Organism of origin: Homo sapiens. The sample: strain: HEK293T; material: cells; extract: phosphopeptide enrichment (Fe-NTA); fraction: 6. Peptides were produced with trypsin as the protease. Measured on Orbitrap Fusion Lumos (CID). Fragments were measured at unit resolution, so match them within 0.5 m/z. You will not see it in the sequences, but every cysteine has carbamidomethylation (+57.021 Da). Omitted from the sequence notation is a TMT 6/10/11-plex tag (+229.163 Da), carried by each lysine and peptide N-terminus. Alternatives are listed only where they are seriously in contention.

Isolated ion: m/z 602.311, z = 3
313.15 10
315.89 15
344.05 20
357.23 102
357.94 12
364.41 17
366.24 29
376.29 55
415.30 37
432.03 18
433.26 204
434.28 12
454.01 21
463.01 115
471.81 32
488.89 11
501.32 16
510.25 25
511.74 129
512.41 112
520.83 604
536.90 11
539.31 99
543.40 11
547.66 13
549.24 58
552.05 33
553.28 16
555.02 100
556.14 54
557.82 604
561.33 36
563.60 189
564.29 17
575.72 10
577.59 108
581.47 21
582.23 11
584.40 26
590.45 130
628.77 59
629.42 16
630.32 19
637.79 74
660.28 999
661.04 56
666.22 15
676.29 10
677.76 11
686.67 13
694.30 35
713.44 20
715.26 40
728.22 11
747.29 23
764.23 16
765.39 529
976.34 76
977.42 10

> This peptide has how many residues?
The peptide is 12 residues long.

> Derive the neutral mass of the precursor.
A neutral mass of 1803.911 Da follows from (m/z − 1.00728) × 3.

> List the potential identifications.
{"LYTSAPNTS[Phospho]QGK": "almost certain, 98%"}

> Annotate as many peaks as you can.
y5-H3PO4^2 366.24 | y1 376.29 | y2 433.26 | y2 13C 434.28 | y7-H3PO4^2 471.81 | y7-H2O^2 511.74 | y7^2 520.83 | b8^2 539.31 | y3 561.33 | b10-H3PO4^2 637.79 | b4 694.30 | b11^2 715.26 | b5 765.39

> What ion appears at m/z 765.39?
m/z: 765.39 | Ion: b5 | Description: the first 5 residues (LYTSA), charge 1+